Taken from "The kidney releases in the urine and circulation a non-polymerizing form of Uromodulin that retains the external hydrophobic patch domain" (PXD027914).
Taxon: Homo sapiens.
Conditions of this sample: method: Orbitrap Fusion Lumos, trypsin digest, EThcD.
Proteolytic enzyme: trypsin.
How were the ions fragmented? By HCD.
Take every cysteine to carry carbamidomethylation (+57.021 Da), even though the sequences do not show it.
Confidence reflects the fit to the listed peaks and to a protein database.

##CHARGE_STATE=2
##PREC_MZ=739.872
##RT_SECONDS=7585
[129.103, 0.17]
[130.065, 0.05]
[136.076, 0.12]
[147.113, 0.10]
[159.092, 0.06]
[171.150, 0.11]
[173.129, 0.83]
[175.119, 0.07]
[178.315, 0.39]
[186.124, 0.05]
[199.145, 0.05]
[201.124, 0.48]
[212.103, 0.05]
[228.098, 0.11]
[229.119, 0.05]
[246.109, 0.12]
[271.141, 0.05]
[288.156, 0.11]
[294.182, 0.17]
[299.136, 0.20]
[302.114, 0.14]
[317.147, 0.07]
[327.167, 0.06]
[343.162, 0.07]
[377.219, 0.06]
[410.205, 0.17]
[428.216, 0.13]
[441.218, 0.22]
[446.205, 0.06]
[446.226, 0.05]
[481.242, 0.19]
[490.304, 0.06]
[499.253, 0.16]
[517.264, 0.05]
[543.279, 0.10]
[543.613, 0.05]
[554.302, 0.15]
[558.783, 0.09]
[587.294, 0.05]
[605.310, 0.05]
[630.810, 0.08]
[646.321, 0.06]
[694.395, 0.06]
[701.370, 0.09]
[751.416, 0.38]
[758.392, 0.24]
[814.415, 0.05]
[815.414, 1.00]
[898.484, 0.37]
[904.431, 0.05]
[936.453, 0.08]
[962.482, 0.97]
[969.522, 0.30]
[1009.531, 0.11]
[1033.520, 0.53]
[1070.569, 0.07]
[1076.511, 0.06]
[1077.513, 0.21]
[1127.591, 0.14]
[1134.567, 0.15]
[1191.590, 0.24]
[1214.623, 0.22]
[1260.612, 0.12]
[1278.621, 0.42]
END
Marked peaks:
* 147.113 = y1 +K
* 294.182 = y2 +F
* 441.218 = y3 +M[Oxidation]
* 554.302 = y4 +L
* 701.370 = y5 +F
* 758.392 = y6 +G
* 815.414 = y7 +G
* 962.482 = y8 +F
* 1033.520 = y9 +A
* 1134.567 = y10 +T
* 1191.590 = y11 +G
* 1278.621 = y12 +S
* 201.124 = b2 +SL
* 288.156 = b3 +S
* 446.226 = b5 +GT
* 517.264 = b6 +A
* 129.103 = y1-H2O
* 377.219 = y3-CH4SO
* 490.304 = y4-CH4SO
* 694.395 = y6-CH4SO
* 751.416 = y7-CH4SO
* 898.484 = y8-CH4SO
* 969.522 = y9-CH4SO
* 1070.569 = y10-CH4SO
* 558.783 = y10-H2O²⁺
* 1127.591 = y11-CH4SO
* 587.294 = y11-H2O²⁺
* 1214.623 = y12-CH4SO
* 1260.612 = y12-H2O
* 630.810 = y12-H2O²⁺
* 327.167 = b4-H2O
* 428.216 = b5-H2O
* 499.253 = b6-H2O
* 646.321 = b7-H2O
* 173.129 = a2
* 228.098 = SGT-H2O internal
* 246.109 = SGT internal
* 317.147 = SGTA internal
Possible sequences: {"SLSGTAFGGFLM[Oxidation]FK": "firm, 99%"}
Modified residues: oxidation on M12
Theoretical neutral mass: 1477.7275 Da
Bond coverage: 12 of 13
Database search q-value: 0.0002
Source protein: Multimerin-2 (MMRN2, Q9H8L6)
Location: 935-948
Taxon: Homo sapiens
Neutral mass: 1477.729 Da
Order not shown by the fragments: S1-L2